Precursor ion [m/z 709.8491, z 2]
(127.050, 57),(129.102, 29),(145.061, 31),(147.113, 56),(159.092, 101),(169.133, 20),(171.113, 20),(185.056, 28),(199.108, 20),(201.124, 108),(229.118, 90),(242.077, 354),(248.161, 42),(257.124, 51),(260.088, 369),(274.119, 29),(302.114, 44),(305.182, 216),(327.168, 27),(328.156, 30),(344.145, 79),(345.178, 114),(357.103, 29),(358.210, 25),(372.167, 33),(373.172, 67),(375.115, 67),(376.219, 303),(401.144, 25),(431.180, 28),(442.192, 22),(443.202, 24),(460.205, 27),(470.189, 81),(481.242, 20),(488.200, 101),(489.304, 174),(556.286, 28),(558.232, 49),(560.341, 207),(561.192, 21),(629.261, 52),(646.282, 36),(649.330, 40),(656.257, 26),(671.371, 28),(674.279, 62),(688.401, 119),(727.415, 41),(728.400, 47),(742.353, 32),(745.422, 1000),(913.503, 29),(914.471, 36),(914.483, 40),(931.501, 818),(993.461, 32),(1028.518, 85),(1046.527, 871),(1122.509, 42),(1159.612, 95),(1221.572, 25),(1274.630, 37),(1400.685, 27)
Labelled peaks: b2-H2O (127.050) | y1-H2O (129.102) | b2 (145.061) | y1 (147.113) | immonium W (159.092) | int DL-CO (201.124) | int DL (229.118) | b3-H2O (242.077) | y2 (248.161) | int GQA (257.124) | b3 (260.088) | int DW-CO (274.119) | int DW (302.114) | y3 (305.182) | int DLD (344.145) | a4 (345.178) | y4-H2O (358.210) | int WGQ (372.167) | b4 (373.172) | y4 (376.219) | int SDLD (431.180) | int WGQA (443.202) | a5 (460.205) | b5-H2O (470.189) | b5 (488.200) | y5 (489.304) | y6 (560.341) | a6 (646.282) | y7-NH3 (671.371) | b6 (674.279) | y7 (688.401) | y8-H2O (727.415) | y8-NH3 (728.400) | y8 (745.422) | y9-NH3 (914.471) | y9 (931.501) | y10-H2O (1028.518) | y10 (1046.527) | y11 (1159.612) | y12 (1274.630)
Sequence: GSDLDWGQALAGTK 99%
Mods: none
Precursor error: -0.1 ppm
Bonds covered: 12 of 13
Observed mass: 1417.684 Da

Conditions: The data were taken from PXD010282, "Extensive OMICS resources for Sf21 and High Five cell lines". Species in the dataset: Spodoptera frugiperda and Trichoplusia ni. Conditions of this sample: strain: High Five; material: cells; extract: tryptic peptides, high pH reversed-phase prefractionated; method: MaxQuant Andromeda peak list, HCD FTMS. The digestion used trypsin. Where isotope peaks gave a fragment's charge, it was converted to its singly charged m/z.